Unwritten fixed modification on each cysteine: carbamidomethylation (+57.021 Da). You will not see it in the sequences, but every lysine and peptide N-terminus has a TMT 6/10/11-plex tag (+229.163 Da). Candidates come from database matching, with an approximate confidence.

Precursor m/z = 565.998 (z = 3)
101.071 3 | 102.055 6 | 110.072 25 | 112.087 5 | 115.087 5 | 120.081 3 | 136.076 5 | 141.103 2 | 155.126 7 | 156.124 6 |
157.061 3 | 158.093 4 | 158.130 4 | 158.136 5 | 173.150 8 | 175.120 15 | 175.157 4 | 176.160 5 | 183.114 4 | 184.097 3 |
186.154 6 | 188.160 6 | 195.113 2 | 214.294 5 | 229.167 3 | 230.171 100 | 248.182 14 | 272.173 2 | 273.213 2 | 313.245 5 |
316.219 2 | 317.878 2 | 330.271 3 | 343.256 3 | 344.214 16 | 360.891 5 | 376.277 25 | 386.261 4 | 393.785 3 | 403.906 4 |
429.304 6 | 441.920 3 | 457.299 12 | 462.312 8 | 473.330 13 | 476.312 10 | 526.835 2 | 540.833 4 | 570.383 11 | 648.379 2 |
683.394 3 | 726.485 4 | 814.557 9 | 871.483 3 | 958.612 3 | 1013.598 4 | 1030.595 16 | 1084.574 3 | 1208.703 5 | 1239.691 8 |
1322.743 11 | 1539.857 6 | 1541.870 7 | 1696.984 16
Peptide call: NLPEGTERPPK (0.99)
Mods: only the fixed ones; Elemental formula: C69[13C]8H128N18[15N]2O22; Theoretical neutral mass: 1694.9721 Da; Share of listed intensity explained: 43%; Precursor neutral mass: 1694.972 Da; Order not shown by the fragments: P3-E4, G5-E7
Ions assigned: 230.171 = whole tag, 376.277 = y1, 344.214 = b1, 473.330 = y2, 457.299 = b2, 570.383 = y3, 1239.691 = y9, 102.055 = immonium E, 429.304 = a2, 112.087 = immonium R-NH3, 1013.598 = y7, 726.485 = y4, 683.394 = b4, 316.219 = a1

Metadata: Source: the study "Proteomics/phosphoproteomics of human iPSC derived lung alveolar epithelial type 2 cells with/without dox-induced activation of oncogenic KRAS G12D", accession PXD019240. Species sampled: Homo sapiens. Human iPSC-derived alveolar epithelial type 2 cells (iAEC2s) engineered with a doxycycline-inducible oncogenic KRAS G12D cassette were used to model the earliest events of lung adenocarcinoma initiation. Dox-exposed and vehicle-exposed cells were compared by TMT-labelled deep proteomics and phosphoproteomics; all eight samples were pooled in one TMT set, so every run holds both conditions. Conditions of this sample: strain: iPSC line with NKX2-1 GFP and SFTPC tdTomato reporters; material: iPSC-derived alveolar epithelial type 2 cells; genotype: doxycycline-inducible KRAS G12D in AAVS1; extract: whole proteome; tmt mix: doxycycline vs vehicle. The proteins were cleaved with trypsin. Recorded on Q Exactive HF-X. Processing: isotope clusters collapsed and converted to charge 1; other peaks left as measured.